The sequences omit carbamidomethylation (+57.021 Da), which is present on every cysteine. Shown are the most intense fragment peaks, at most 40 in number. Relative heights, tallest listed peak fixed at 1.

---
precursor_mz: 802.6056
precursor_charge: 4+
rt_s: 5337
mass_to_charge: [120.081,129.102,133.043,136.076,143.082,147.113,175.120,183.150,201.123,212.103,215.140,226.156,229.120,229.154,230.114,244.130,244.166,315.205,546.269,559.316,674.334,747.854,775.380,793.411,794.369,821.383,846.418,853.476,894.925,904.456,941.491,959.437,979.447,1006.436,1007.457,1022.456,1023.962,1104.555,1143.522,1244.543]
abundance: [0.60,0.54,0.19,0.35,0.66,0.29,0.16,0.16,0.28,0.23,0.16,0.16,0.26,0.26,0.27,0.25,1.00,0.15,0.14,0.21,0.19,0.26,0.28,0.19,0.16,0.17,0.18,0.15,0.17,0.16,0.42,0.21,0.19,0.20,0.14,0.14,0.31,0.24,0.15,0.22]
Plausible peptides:
* [+43.0058]-VENGSKEDCVEEFFHLTHCATQCAAPK | low
* VENGSK[+43.0058]EDCVEEFFHLTHCATQCAAPK | very low
Observed mass: 3206.393 Da
Ions assigned (best match):
* 244.166 = y2
* 143.082 = b1
* 120.081 = immonium F
* 129.102 = y1-H2O
* 1023.962 = y17++
* 147.113 = y1
* 201.123 = internal-VE-CO
* 775.380 = y7
* 230.114 = internal-TQ
* 747.854 = y13++
* 229.120 = internal-VE
* 244.130 = a2
* 212.103 = internal-TQ-H2O
* 1244.543 = y11
* 959.437 = y16++
* 1006.436 = y9
* 674.334 = y6
* 979.447 = y25+++
* 133.043 = immonium C(cam)
* 846.418 = y8
* 821.383 = y14++
* 894.925 = y15++
* 226.156 = y2-H2O
* 215.140 = internal-LT
* 315.205 = y3
* 1143.522 = y10
* 546.269 = y5
* 1022.456 = y26+++

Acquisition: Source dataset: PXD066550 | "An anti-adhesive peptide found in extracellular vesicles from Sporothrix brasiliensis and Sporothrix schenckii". Organism of origin: Sporothrix sp. The digestion used trypsin. MS/MS on Orbitrap Exploris 480, fragmentation by HCD.